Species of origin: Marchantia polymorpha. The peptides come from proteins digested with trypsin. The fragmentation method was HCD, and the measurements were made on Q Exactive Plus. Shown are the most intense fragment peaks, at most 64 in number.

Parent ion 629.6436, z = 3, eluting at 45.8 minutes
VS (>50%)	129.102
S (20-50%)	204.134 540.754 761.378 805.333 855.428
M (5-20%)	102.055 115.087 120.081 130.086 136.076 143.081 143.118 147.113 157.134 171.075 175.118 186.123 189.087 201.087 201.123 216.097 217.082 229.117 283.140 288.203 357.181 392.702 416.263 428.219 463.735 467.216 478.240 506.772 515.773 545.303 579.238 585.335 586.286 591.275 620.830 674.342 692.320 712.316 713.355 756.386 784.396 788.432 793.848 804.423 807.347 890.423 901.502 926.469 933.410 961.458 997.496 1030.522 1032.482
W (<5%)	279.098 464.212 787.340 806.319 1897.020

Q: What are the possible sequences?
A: VREQEAAAAAESEEQLR
Match probability: 99%

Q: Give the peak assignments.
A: 102.055 imm(E); 120.081 b2-NH3++; 175.118 y1+; 288.203 y2+; 357.181 b6++; 392.702 b7++; 416.263 y3+; 428.219 b8++; 463.735 b9++; 545.303 y4+; 674.342 y5+; 713.355 b6+; 761.378 y6+; 784.396 b7+; 855.428 b8+; 890.423 y7+; 926.469 b9+; 961.458 y8+; 997.496 b10+; 1032.482 y9+
Looks chimeric with: DGKYDLDFKEENNDGK [z=3] - 147.113 y1+; 204.134 y2+; 464.212 b4+; 579.238 b5+; 692.320 b6+; 805.333 y7+; 807.347 b7+